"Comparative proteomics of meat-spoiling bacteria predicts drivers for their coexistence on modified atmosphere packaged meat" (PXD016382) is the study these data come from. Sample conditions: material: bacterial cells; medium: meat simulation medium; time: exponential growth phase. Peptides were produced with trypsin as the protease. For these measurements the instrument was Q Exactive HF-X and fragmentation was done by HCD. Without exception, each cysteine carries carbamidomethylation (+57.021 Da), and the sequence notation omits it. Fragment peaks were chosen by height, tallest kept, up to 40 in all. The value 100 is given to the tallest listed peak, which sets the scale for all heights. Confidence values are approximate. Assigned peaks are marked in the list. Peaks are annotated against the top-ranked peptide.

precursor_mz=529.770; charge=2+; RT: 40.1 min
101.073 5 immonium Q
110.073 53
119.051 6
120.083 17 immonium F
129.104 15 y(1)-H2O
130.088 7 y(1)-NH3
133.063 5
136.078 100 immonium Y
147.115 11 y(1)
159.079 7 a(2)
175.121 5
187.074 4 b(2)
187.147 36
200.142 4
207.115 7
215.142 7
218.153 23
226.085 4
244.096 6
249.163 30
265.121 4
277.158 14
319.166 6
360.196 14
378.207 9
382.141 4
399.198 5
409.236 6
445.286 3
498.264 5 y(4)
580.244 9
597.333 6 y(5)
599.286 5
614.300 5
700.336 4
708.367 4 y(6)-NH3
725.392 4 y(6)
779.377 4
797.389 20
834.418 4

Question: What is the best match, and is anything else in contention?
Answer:
1. DAFQVYTSK 99%

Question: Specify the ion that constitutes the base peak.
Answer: m/z 136.078 = immonium Y; the immonium ion of tyrosine.

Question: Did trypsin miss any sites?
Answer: No, none.

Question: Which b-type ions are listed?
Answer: b2.